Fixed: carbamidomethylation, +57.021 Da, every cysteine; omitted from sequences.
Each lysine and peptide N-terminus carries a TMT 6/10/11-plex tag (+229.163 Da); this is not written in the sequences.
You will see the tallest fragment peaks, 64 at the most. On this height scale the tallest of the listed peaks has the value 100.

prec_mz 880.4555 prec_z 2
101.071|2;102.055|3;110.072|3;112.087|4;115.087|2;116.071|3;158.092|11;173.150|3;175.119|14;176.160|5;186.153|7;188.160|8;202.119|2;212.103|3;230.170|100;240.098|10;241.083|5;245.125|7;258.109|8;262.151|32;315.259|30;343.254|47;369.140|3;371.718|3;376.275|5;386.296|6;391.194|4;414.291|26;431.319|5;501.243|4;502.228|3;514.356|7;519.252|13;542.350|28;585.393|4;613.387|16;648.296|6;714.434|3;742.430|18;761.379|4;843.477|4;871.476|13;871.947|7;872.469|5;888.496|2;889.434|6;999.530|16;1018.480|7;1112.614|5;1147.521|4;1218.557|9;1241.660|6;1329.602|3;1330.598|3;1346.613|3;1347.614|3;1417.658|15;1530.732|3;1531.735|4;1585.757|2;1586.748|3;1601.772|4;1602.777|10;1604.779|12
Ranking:
  LAQAEEQLEQESR, probability 99%
PTMs: only the fixed ones
Calculated mass: 1758.8951 Da
Error: +0.8 ppm
Cleavages seen: 12 of 12
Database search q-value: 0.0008
Neutral mass: 1758.896 Da
Order taken from the database: none
What each peak is:
101.071|2 immonium Q;102.055|3 immonium E;110.072|3 unassigned;112.087|4 immonium R-NH3;115.087|2 unassigned;116.071|3 unassigned;158.092|11 y1-NH3;173.150|3 unassigned;175.119|14 y1;176.160|5 unassigned;186.153|7 unassigned;188.160|8 unassigned;202.119|2 unassigned;212.103|3 unassigned;230.170|100 cleaved tag;240.098|10 internal EQ-H2O;241.083|5 unassigned;245.125|7 y2-NH3;258.109|8 internal EQ;262.151|32 y2;315.259|30 a1;343.254|47 b1;369.140|3 unassigned;371.718|3 unassigned;376.275|5 unassigned;386.296|6 a2;391.194|4 y3;414.291|26 b2;431.319|5 unassigned;501.243|4 y4-H2O;502.228|3 y4-NH3;514.356|7 a3;519.252|13 y4;542.350|28 b3;585.393|4 a4;613.387|16 b4;648.296|6 y5;714.434|3 a5;742.430|18 b5;761.379|4 y6;843.477|4 a6;871.476|13 b6;871.947|7 parent-NH3²⁺;872.469|5 unassigned;888.496|2 unassigned;889.434|6 y7;999.530|16 b7;1018.480|7 y8;1112.614|5 b8;1147.521|4 y9;1218.557|9 y10;1241.660|6 b9;1329.602|3 y11-NH3;1330.598|3 y11-NH3+i;1346.613|3 y11;1347.614|3 y11+i;1417.658|15 y12;1530.732|3 unassigned;1531.735|4 unassigned;1585.757|2 unassigned;1586.748|3 unassigned;1601.772|4 unassigned;1602.777|10 unassigned;1604.779|12 unassigned

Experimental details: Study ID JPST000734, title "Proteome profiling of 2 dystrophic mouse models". This one is from Mus musculus. Conditions of this sample: strain: C57BL/6 background; material: tibialis anterior muscle; health: mixed: healthy and Duchenne muscular dystrophy models; time: 80 weeks of age; multiplexed genotypes: wild type, mdx, mdx52 (3 mice each); fraction: IEF fraction 25. The digesting enzyme was trypsin. Instrument used: Q Exactive. Fragmentation used: HCD.